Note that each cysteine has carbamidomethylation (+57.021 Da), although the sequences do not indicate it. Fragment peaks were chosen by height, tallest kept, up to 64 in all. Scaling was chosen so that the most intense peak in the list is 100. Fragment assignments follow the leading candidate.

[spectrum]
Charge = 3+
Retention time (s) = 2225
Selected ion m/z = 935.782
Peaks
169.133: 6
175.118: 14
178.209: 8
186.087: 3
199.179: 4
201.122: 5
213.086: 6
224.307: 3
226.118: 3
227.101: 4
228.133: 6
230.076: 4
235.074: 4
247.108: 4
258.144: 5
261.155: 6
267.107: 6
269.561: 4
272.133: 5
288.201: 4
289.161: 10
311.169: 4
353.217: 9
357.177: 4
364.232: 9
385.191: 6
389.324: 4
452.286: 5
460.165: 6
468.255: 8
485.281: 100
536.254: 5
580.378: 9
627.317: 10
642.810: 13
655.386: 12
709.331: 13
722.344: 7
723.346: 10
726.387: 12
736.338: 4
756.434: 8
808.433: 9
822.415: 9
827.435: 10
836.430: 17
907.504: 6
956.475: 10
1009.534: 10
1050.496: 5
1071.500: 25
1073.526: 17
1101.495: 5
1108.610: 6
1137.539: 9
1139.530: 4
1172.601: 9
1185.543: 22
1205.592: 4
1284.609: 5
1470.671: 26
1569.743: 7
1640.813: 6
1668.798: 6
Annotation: 485.28 [y4]; 1470.67 [b13]; 1071.50 [b9]; 1185.54 [b10]; 175.12 [y1]; 642.81 [b11²⁺]; 726.39 [b6]; 655.39 [y6]; 627.32 [b5]; 956.48 [b8]; 289.16 [y2]; 827.44 [b7]; 1137.54 [y10]; 1172.60 [y11-CH4SO]; 468.26 [y4-NH3]; 756.43 [y7]; 1569.74 [b14]; 460.17 [internal-TEDN]; 1640.81 [a15]; 1668.80 [b15]; 385.19 [b3]; 536.25 [b9²⁺]; 1284.61 [b11]; 1050.50 [y9]; 201.12 [internal-VT]; 272.13 [y2-NH3]; 235.07 [internal-SM(ox)]; 311.17 [internal-PVN]; 230.08 [internal-DN]
Best hit: NNRIEVTEDNVADVVSM(ox)M(ox)TGIPVNR - 0.99
Modified residues: oxidation on M17 and oxidation on M18 | Calculated mass: 2804.3433 Da | Bond coverage: 17 of 24 | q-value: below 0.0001 | Protein: ATPase AAA-2 domain protein (Fjoh_2583, A5FGR7) | Position in protein: 496-520 | Protein's organism: Flavobacterium johnsoniae | Observed mass: 2804.324 Da

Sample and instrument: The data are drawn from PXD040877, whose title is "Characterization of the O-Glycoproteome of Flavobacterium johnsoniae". Sample source (organism): Flavobacterium johnsoniae UW101. For digestion, trypsin was used. The measurements were made on Orbitrap Fusion Lumos.